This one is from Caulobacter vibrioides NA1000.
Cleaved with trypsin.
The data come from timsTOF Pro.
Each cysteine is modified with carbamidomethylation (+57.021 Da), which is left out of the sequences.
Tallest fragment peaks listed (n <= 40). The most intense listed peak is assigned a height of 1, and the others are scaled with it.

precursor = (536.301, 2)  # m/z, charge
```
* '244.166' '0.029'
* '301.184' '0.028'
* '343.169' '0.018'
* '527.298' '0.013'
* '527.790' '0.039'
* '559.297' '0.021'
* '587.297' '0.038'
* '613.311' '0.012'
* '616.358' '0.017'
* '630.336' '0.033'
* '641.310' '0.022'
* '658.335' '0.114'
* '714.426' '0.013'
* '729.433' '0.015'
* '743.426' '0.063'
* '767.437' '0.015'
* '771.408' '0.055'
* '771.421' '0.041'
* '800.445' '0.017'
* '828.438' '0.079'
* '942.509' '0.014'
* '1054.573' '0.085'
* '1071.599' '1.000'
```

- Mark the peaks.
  {"y2 +PK": 244.166, "y3 +G": 301.184, "y6 +MAL": 616.358, "y7 +L": 729.433, "b3 +RAD": 343.169, "b5 +LM": 587.297, "b6 +A": 658.335, "b7 +L": 771.421, "b8 +G": 828.438, "b6-NH3": 641.310, "a6": 630.336, "a7": 743.426, "a8": 800.445, "prec-H2O 2+": 527.298, "prec-NH3 2+": 527.790, "prec": 1071.599}

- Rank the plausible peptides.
  RADLMALGPK
Confidence: 0.99

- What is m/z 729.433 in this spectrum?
  That peak, m/z 729.433, is y7: the last 7 residues (LMALGPK), charge 1+.